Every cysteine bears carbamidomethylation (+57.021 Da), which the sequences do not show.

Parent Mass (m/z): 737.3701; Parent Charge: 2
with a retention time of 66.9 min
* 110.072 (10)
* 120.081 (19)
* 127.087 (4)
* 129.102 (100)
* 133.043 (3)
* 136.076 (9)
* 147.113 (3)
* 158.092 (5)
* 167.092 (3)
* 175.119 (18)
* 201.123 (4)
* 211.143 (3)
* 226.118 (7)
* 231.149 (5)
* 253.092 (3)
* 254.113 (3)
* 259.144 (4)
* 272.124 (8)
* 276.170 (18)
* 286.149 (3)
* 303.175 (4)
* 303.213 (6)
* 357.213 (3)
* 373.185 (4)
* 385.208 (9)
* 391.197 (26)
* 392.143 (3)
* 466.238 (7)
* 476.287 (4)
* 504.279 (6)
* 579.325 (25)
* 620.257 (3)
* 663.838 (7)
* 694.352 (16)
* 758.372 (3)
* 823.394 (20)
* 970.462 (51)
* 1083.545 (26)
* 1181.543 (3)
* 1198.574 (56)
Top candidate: FKDIFEDIYQR
Assignment confidence: 99%
Also possible: n/a
Modified residues: none; Elemental formula: C69H100N16O20; Precursor error: -2.9 ppm; Share of listed intensity explained: 65%; Bonds covered: 10 of 10; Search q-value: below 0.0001; Precursor neutral mass: 1472.726 Da
Explained peaks: 120.081 [imm F]; 136.076 [imm Y]; 158.092 [y1-NH3+]; 175.119 [y1+]; 259.144 [b2-NH3+]; 276.170 [b2+]; 286.149 [y2-NH3+]; 303.175 [y2+]; 357.213 [int KDI]; 373.185 [b3-H2O+]; 391.197 [b3+]; 392.143 [int FED]; 466.238 [y3+]; 476.287 [a4+]; 504.279 [b4+]; 579.325 [y4+]; 663.838 [y10++]; 694.352 [y5+]; 823.394 [y6+]; 970.462 [y7+]; 1083.545 [y8+]; 1181.543 [y9-NH3+]; 1198.574 [y9+]

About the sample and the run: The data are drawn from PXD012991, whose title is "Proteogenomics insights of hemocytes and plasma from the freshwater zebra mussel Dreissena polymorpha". The origin of the sample is Dreissena polymorpha. The proteins underwent trypsin digestion. Mass spectrometer used: Q Exactive.